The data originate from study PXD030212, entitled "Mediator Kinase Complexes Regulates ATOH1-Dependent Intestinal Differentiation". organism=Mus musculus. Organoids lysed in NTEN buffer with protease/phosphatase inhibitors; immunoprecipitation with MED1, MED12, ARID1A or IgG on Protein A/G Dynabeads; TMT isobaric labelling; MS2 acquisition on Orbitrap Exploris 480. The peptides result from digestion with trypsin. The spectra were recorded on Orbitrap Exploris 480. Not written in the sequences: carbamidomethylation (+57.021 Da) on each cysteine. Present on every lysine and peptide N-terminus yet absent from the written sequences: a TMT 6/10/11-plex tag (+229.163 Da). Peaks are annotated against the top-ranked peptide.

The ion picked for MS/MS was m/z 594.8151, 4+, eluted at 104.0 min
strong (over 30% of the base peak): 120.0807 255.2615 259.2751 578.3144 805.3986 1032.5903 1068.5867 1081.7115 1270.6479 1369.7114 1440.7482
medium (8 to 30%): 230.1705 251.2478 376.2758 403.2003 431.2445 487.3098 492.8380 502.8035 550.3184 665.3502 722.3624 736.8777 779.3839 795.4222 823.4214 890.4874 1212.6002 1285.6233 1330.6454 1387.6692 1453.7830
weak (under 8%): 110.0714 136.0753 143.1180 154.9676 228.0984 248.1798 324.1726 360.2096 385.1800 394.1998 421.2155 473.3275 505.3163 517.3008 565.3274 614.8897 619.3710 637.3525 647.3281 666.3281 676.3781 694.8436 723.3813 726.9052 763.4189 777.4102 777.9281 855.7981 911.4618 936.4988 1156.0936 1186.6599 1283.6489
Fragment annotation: 120.0807 = imm. F, 230.1705 = intact tag, 376.2758 = y1, 431.2445 = b3, 487.3098 = y2-H2O, 505.3163 = y2, 550.3184 = a4, 578.3144 = b4, 637.3525 = a5, 647.3281 = b5-H2O, 665.3502 = b5, 676.3781 = y4, 722.3624 = b6, 763.4189 = y5, 777.4102 = y13 2+, 795.4222 = a7, 805.3986 = b7-H2O, 823.4214 = b7, 936.4988 = b8, 1270.6479 = y10, 1330.6454 = b12, 1369.7114 = y11, 1387.6692 = b13, 1440.7482 = y12
Peptide: GGSFSGTLAVSDGLLSGNEK and a sodium ion in place of a proton (+21.982 Da), position not fixed by the fragments (fairly confident, 90%)
Source protein: Keratin, type I cytoskeletal 19 (Krt19, P19001); Taxon: Mus musculus; Measured neutral mass: 2375.231 Da